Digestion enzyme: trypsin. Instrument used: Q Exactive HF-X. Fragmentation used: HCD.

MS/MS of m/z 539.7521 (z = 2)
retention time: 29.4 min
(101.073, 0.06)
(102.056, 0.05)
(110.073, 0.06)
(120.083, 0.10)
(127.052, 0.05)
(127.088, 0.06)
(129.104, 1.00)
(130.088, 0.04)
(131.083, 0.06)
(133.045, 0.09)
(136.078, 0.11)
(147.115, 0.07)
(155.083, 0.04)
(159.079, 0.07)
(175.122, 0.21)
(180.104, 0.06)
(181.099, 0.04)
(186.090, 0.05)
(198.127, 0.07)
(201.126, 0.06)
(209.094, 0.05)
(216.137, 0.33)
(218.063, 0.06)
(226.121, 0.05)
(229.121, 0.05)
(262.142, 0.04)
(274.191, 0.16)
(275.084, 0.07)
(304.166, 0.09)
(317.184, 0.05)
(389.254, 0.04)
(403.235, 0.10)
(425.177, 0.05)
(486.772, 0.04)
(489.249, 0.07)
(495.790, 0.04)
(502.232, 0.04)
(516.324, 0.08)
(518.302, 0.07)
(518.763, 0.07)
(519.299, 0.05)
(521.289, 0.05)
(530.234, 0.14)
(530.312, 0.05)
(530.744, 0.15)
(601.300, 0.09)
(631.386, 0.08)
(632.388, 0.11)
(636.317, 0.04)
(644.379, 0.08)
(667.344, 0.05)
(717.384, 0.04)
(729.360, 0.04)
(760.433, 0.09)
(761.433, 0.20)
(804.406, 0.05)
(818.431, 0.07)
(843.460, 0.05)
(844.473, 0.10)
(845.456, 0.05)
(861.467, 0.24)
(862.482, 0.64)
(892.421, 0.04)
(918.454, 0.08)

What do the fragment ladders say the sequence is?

Precursor at m/z 539.7521 and 2+, hence neutral mass 1077.490 Da.

The y ladder begins at 19.018 (water plus a proton) and is read from the C-terminus:
y1 175.122: +156.104 = R
y2 304.166: +129.044 = E
y3 403.235: +99.069 = V
y4 516.324: +113.089 = L/I
y5 644.379: +128.055 = Q
y6 804.406: +160.027 = C(+57.02)
y? 918.454: +114.048 = perhaps N, or G + G
From: last y ion; to: whole peptide (MH+); difference: 160.04 = C(+57.02)

b series from the N-terminal end, starting value H+ (1.007):
b2 218.063: +217.056 = a mass that would fit C(+57.02) + G
b3 275.084: +57.021 = G

Across the two ladders, b 218.063 to the complement of y 918.454: 57.01 = G

Calculated mass 1077.470 Da; matched peptide C[Carbamidomethyl]GGC[Carbamidomethyl]QLVER. The mass differences alone cannot distinguish L from I.

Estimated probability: 99%
Peak annotations: y1 at 175.122, y2 at 304.166, y3 at 403.235, y4 at 516.324, y5 at 644.379, y6 at 804.406, y8 at 918.454, b2 at 218.063, b3 at 275.084, a1 at 133.045, p-H2O^2 at 530.744, immonium Q at 101.073, immonium E at 102.056